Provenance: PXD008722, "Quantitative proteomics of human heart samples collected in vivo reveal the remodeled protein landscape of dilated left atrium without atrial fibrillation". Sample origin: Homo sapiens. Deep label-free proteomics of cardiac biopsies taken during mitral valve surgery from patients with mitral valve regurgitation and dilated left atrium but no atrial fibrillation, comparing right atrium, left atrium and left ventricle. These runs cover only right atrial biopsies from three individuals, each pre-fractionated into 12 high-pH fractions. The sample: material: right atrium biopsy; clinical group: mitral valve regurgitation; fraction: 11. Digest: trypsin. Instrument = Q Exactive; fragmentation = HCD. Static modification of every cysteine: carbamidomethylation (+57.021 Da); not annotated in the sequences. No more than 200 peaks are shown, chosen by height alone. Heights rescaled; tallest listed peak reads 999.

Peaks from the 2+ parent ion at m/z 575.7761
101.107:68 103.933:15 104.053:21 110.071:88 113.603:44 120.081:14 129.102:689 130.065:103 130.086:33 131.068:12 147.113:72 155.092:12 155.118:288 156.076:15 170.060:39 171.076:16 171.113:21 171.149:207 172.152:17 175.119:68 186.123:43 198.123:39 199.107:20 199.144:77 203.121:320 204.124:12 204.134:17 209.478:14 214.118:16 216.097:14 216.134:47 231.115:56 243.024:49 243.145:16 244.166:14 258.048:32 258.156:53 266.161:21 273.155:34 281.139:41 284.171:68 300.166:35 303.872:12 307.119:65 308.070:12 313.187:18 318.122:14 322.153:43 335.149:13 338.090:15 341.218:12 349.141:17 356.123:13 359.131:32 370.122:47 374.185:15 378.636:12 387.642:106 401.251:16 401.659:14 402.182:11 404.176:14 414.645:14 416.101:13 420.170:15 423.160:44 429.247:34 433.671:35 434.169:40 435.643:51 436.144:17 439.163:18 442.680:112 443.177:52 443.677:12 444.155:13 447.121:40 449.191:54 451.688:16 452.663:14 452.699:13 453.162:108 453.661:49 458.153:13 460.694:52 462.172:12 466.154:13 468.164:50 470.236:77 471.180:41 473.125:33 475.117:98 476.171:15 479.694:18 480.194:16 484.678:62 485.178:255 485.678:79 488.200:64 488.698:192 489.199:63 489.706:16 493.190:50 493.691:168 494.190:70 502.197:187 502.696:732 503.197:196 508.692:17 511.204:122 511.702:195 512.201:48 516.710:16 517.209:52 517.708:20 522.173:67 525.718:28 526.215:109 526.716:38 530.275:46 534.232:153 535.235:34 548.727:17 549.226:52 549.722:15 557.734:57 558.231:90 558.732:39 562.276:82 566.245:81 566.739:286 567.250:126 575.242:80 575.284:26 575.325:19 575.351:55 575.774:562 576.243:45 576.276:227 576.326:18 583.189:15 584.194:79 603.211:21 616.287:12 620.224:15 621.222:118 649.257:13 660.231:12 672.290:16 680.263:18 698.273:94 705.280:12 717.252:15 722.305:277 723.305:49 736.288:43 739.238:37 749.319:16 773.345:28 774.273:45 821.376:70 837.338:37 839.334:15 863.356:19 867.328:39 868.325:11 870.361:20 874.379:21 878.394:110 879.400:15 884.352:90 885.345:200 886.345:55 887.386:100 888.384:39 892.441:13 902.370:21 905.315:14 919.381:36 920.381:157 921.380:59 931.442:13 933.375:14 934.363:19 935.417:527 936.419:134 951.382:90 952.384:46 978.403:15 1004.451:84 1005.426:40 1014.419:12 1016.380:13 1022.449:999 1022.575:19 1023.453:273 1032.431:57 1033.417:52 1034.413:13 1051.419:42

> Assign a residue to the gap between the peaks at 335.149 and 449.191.
The interval measures 114.042 and matches asparagine (N), residue mass 114.043.

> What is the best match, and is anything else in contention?
  KSGGVCLNCR	confident, 99%

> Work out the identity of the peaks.
y1 at 175.119, y2 at 335.149, y3 at 449.191, y4 at 562.276, y5 at 722.305, y6 at 821.376, y7 at 878.394, y8 at 935.417, y9 at 1022.449, b2 at 216.134, b3 at 273.155, b5 at 429.247, y2-NH3 at 318.122, y5-NH3 at 705.280, y9-NH3 at 1005.426, b2-H2O at 198.123, b2-NH3 at 199.107, a1 at 101.107, a5 at 401.251, precursor 2+ at 575.774, internal GGV at 214.118, precursor 2+ isotope at 576.276, y5 isotope at 723.305, y7 isotope at 879.400, y8 isotope at 936.419, y9 isotope at 1023.453

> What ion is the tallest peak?
You are looking at y9 at m/z 1022.449, which corresponds to the last 9 residues (SGGVCLNCR), charge 1+.